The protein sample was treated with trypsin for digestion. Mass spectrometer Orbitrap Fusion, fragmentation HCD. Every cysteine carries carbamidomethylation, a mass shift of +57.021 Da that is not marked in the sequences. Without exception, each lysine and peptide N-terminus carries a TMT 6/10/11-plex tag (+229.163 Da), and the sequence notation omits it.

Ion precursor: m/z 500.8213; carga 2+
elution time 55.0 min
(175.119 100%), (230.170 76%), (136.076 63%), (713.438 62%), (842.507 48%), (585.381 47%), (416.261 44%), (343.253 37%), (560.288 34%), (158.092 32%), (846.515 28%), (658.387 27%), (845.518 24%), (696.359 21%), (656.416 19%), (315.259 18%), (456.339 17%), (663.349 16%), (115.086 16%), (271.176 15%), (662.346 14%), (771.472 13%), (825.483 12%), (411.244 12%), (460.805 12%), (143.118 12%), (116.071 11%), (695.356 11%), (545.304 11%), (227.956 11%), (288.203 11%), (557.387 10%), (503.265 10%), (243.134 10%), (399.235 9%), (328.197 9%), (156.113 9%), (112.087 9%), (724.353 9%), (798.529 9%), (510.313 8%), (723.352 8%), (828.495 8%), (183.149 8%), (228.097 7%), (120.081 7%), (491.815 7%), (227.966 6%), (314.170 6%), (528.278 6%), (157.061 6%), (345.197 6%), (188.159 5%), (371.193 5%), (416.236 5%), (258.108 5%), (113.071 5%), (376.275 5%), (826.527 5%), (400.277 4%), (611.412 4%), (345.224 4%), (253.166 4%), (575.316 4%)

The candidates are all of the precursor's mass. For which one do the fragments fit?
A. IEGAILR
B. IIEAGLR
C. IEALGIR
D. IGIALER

IIEAGLR, listed as B.

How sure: high, 99%
Ion assignments: y1 (175.119), y2 (288.203), y3 (345.224), y4 (416.261), y5 (545.304), y6 (658.387), b1 (343.253), b2 (456.339), b3 (585.381), b4 (656.416), b5 (713.438), b6 (826.527), y1-NH3 (158.092), y2-NH3 (271.176), y3-NH3 (328.197), y4-NH3 (399.235), y5-NH3 (528.278), a1 (315.259), a3 (557.387), a6 (798.529), precursor-H2O 2+ (491.815), internal IE (243.134), internal EAG (258.108), internal IEA (314.170), internal IEAG (371.193), imm R-NH3 (112.087), tag ion (230.170)